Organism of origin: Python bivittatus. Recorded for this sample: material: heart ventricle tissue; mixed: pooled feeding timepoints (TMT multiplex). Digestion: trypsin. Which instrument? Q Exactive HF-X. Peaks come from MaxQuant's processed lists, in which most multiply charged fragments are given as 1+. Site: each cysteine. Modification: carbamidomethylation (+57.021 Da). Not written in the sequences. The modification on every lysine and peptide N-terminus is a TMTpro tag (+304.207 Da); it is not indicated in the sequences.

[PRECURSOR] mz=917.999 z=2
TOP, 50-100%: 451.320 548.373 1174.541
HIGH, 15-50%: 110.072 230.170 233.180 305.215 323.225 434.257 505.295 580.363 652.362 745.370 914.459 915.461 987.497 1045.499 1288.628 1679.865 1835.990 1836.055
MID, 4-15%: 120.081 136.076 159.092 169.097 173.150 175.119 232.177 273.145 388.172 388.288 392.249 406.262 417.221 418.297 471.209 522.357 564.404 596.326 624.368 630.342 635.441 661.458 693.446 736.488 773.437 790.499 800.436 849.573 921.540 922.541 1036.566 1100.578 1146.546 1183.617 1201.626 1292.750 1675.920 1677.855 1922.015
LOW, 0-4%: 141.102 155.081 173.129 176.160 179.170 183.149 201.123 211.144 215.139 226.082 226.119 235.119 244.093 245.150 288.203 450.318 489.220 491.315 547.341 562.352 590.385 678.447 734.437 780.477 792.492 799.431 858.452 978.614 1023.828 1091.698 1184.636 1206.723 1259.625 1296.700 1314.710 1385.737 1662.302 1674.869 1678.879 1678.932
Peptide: EAFFDMELPK, confident, 99%
Modified residues: only the fixed ones | Elemental formula: C73[13C]14H133N13[15N]4O23S | Intensity explained: 39% | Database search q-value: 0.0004 | Protein's organism: Python bivittatus | Measured neutral mass: 1833.983 Da | Order taken from the database: none
Marked peaks: 120.081 = Imm-F; 305.215 = whole tag; 406.262 = a1+; 434.257 = b1+; 451.320 = y1+; 505.295 = b2+; 548.373 = y2+; 624.368 = a3+; 652.362 = b3+; 661.458 = y3+; 790.499 = y4+; 799.431 = b4+; 914.459 = b5+; 921.540 = y5+; 1036.566 = y6+; 1045.499 = b6+; 1146.546 = a7+; 1174.541 = b7+